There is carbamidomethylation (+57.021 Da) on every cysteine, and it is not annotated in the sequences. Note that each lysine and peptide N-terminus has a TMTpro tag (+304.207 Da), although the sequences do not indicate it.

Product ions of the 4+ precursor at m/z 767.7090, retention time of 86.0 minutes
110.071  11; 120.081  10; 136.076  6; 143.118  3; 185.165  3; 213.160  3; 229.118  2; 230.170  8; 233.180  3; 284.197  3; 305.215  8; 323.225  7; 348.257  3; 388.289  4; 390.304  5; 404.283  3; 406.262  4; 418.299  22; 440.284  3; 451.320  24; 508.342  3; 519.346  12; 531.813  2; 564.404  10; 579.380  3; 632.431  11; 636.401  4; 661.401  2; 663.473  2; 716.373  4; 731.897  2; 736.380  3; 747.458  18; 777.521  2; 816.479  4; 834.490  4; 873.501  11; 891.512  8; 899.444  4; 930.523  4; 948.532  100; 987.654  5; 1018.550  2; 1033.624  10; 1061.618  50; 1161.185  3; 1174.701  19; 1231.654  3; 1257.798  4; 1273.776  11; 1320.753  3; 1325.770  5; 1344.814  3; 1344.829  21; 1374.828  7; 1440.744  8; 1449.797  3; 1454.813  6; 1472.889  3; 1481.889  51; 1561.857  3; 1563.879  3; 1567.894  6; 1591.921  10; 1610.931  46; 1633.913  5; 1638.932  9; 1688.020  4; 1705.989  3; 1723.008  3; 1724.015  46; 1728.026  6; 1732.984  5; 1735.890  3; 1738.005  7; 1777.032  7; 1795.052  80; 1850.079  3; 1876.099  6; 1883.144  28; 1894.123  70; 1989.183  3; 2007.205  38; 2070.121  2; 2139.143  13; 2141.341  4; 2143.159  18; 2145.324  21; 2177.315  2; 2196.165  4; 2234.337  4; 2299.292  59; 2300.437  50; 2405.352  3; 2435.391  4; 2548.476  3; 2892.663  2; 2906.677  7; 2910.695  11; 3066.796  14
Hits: {"TILDSGGIIVAIEHSNRPINVIK": "confident"}
Modifications: only the fixed ones | Monoisotopic mass: 3066.8050 Da | Intensity explained: 58% | Bond coverage: 20 of 22 | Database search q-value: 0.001 | From protein: Sortilin (Sort1, O54861) | Location: 524-546 | Taxon: Rattus norvegicus | Observed mass: 3066.807 Da | Cleavage: one end was not made by the enzyme | Order not shown by the fragments: N16-R17, P18-I19
Peak identities: 110.071 immonium H, 185.165 int IV-CO, 213.160 int IV, 229.118 int LD, 284.197 int GII, 305.215 cleaved tag, 406.262 b1, 440.284 int INVI, 451.320 y1, 519.346 b2, 564.404 y2, 632.431 b3, 663.473 y3, 747.458 b4, 777.521 y4, 816.479 b5-H2O, 834.490 b5, 873.501 b6-H2O, 891.512 b6, 930.523 b7-H2O, 948.532 b7, 987.654 y6, 1033.624 a8, 1061.618 b8, 1161.185 y19++, 1174.701 b9, 1257.798 y8, 1273.776 b10, 1344.814 b11, 1344.829 y9, 1481.889 y10, 1610.931 y11, 1705.989 b14-H2O, 1777.032 y13-H2O, 1795.052 y13, 1876.099 y14-H2O, 1894.123 y14, 1989.183 y15-H2O, 2007.205 y15, 2177.315 y17, 2234.337 y18, 2405.352 b20

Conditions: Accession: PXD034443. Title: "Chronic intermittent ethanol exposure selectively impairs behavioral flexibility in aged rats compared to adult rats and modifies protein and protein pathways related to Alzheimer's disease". The sample is from Rattus norvegicus. The sample: material: hippocampus; time: young adult (8 weeks old at start); tmt mix: ethanol gavage and water gavage rats; fraction: 13. Enzyme: trypsin. Acquired on Q Exactive HF.